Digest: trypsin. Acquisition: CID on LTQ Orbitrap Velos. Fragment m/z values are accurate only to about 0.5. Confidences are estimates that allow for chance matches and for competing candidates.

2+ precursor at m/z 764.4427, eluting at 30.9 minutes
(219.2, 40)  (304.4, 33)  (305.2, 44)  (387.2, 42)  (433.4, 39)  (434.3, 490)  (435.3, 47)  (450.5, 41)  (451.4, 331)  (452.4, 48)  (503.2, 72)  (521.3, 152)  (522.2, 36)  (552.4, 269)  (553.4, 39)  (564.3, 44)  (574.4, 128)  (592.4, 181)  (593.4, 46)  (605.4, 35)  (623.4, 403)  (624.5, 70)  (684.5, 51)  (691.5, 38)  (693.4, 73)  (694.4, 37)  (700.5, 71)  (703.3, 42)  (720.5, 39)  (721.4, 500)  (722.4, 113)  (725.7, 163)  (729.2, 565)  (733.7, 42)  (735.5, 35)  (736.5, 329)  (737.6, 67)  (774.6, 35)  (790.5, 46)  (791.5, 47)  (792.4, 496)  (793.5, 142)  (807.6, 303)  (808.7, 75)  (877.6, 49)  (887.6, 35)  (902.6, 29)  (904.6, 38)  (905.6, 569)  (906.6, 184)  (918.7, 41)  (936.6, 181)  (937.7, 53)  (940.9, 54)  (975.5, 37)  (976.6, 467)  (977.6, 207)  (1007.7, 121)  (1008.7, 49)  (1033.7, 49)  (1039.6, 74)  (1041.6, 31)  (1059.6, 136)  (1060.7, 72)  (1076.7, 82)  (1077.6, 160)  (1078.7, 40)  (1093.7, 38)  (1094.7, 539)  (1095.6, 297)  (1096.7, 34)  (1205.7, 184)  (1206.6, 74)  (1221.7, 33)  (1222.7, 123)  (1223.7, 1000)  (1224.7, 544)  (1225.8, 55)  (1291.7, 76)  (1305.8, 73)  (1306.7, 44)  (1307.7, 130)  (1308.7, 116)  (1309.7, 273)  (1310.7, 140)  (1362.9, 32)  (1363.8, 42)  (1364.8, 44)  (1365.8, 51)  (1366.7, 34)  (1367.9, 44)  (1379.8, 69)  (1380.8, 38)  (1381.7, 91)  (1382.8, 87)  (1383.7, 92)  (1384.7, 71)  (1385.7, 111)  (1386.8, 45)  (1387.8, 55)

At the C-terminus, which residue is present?
Lysine [K].

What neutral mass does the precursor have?
Neutral mass = 2 × (m/z − 1.00728) = 1526.871 Da.

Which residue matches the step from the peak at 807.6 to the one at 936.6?
The interval measures 129.0 and matches glutamate (E), residue mass 129.0.

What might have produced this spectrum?
(itraq8)-ESAEALATK(itraq8)
Confidence: 0.99

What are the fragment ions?
433.4 -> y1-H2O, 434.3 -> b1, 435.3 -> b1 isotope, 451.4 -> y1, 452.4 -> y1 isotope, 521.3 -> b2, 522.2 -> b2 isotope, 552.4 -> y2, 553.4 -> y2 isotope, 564.3 -> a3, 574.4 -> b3-H2O, 592.4 -> b3, 593.4 -> b3 isotope, 605.4 -> y3-H2O, 623.4 -> y3, 624.5 -> y3 isotope, 693.4 -> a4, 703.3 -> b4-H2O, 721.4 -> b4, 722.4 -> b4 isotope, 736.5 -> y4, 737.6 -> y4 isotope, 792.4 -> b5, 793.5 -> b5 isotope, 807.6 -> y5, 808.7 -> y5 isotope, 877.6 -> a6, 887.6 -> b6-H2O, 905.6 -> b6, 906.6 -> b6 isotope, 936.6 -> y6, 937.7 -> y6 isotope, 976.6 -> b7, 977.6 -> b7 isotope, 1007.7 -> y7, 1008.7 -> y7 isotope, 1059.6 -> b8-H2O, 1060.7 -> b8-H2O isotope, 1076.7 -> y8-H2O, 1077.6 -> b8, 1078.7 -> b8 isotope, 1094.7 -> y8, 1095.6 -> y8 isotope

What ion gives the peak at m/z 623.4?
The peak at m/z 623.4 is y3: the last 3 residues (ATK), charge 1+.

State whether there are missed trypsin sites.
No missed sites.

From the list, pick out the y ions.
y1, y2, y3, y4, y5, y6, y7 and y8.